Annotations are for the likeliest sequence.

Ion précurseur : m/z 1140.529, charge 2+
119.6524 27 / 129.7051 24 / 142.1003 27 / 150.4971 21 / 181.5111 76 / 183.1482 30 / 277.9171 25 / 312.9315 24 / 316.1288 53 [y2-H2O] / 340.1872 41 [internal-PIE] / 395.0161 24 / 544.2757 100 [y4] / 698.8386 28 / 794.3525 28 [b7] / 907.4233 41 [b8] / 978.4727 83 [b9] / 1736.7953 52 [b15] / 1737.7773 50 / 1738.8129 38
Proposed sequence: KC[Carbamidomethyl]GETAFIAPQC[Carbamidomethyl]EMIPIEW
Confidence: 60%
Not ruled out: another sequence or form (40%)

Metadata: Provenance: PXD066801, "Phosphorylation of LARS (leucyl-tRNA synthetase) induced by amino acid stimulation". The sample material stems from Homo sapiens. The study asks which post-translational modifications leucyl-tRNA synthetase (LARS) acquires when cells are stimulated with amino acids, linked to its lysosomal, mTORC1-activating role. FLAG-tagged LARS expressed in HEK293T cells was affinity-purified after 24 h amino acid starvation or after 1 h amino acid restimulation, and the LARS gel band was analysed for phosphorylation. Conditions of this sample: strain: HEK293T; material: cells; genotype: overexpression of FLAG-tagged LARS; extract: anti-FLAG affinity purification, in-gel digest of LARS band. For digestion, trypsin was used. MS/MS acquired on Orbitrap Eclipse.